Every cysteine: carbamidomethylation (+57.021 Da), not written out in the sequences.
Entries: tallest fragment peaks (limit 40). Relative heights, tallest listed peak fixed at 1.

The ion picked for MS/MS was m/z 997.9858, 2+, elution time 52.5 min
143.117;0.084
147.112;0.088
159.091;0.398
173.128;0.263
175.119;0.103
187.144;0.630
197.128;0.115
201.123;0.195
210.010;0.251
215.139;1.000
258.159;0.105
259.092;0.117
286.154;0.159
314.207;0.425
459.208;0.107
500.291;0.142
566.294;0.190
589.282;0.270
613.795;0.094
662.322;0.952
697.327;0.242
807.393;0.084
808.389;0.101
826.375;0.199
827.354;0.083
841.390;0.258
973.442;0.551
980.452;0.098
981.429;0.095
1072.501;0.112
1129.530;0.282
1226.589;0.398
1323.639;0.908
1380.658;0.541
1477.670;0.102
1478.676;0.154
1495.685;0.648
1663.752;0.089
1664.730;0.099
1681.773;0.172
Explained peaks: 147.112: y1 +K, 566.294: y5, 697.327: y6 +M, 826.375: y7 +E, 973.442: y8 +F, 1072.501: y9 +V, 1129.530: y10 +G, 1226.589: y11 +P, 613.795: y11²⁺, 1323.639: y12 +P, 662.322: y12²⁺, 1380.658: y13 +G, 1495.685: y14 +N(+0.98), 1681.773: y15 +W, 841.390: y15²⁺, 215.139: b2 +TL, 314.207: b3 +V, 500.291: b4 +W, 201.123: y2-NH3, 1477.670: y14-H2O, 1478.676: y14-NH3, 1663.752: y15-H2O, 1664.730: y15-NH3, 197.128: b2-H2O, 187.144: a2, 258.159: int(VW-CO), 286.154: int(VW), 159.091: imm W
Top hit: TLVWN(+0.98)GPPGVFEMSNFAK
Assignment confidence: 0.99
Modified residues: deamidation on N5
Molecular formula: C93H135N21O26S
Share of listed intensity explained: 85%
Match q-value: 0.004
Source protein: Phosphoglycerate kinase (TGGT1_318230, S7VZ21)
Position in protein: 333-350
Species: Toxoplasma gondii
Residues whose order the peaks leave open: T1-L2, S14-A17

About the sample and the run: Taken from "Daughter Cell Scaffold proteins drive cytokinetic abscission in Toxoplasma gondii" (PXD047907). Sample species: Toxoplasma gondii GT1. Tachyzoite lysates immunoprecipitated with anti-HA (Protein A beads); inputs urea/trypsin digested, IPs digested with iST kit (Trypsin/LysC); nanoLC C18 90 min gradient on Q Exactive HF, DDA top20 HCD. The sample: material: tachyzoites. The digesting enzyme was trypsin.